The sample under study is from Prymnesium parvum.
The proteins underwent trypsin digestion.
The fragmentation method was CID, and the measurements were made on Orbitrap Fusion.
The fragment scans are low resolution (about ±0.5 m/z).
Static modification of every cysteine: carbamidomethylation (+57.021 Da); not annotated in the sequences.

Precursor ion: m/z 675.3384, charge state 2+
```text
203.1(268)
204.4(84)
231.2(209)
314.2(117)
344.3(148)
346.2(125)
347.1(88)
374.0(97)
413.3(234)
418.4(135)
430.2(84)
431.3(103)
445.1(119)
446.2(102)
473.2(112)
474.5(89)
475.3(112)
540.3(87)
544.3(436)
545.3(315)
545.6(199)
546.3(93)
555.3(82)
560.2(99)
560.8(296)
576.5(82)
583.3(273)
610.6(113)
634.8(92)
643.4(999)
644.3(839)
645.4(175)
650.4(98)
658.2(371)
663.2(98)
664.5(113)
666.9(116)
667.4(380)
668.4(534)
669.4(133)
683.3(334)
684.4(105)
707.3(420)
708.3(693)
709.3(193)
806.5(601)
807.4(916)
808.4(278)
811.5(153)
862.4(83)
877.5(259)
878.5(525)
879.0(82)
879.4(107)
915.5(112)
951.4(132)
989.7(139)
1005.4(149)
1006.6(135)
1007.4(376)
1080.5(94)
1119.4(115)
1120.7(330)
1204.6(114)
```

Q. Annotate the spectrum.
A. 346.2 y3 +AQK, 546.3 y5 +EA, 643.4 y6 +P, 806.5 y7 +Y, 877.5 y8 +A, 231.2 b2 +MV, 344.3 b3 +L, 473.2 b4 +E, 544.3 b5 +A, 707.3 b6 +Y, 915.5 b8-H2O, 203.1 a2

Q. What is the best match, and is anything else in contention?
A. MVLEAYPEAAQK (confidence 99%)

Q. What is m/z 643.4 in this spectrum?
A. Peak at m/z 643.4, assigned y6: the last 6 residues (PEAAQK), charge 1+.